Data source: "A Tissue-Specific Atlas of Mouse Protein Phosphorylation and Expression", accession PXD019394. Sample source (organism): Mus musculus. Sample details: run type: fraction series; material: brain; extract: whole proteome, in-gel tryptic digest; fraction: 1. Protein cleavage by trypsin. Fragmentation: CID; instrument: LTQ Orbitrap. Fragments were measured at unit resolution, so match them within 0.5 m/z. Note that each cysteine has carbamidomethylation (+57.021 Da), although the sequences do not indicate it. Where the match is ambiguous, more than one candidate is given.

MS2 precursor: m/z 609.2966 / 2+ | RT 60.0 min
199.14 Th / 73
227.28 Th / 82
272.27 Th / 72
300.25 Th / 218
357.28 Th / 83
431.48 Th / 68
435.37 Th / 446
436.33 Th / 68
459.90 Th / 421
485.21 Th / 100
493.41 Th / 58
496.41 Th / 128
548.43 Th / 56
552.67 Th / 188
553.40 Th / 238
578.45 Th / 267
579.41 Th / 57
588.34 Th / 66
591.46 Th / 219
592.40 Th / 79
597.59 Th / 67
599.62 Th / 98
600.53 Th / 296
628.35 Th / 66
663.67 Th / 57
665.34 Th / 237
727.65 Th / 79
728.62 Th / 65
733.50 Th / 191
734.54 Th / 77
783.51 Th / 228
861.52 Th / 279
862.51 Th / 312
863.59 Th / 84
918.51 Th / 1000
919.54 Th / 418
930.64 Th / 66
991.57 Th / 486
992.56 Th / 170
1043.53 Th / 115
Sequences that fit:
* LWGPVSGCWR - confident, 99%
Calculated mass: 1216.5811 Da
Share of listed intensity explained: 51%
Bonds covered: 5 of 9
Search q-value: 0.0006
Protein: HECT-type E3 ubiquitin transferase (Herc1, E9PZP8)
Neutral mass: 1216.579 Da
What each peak is: {"272.27": "a_2", "300.25": "b_2", "357.28": "b_3", "431.48": "y_7++", "459.90": "y_8++", "553.40": "b_5", "578.45": "y_4", "579.41": "y_4 isotope", "600.53": "parent-H2O++", "665.34": "y_5", "861.52": "y_7", "918.51": "y_8", "919.54": "y_8 isotope", "1043.53": "b_9"}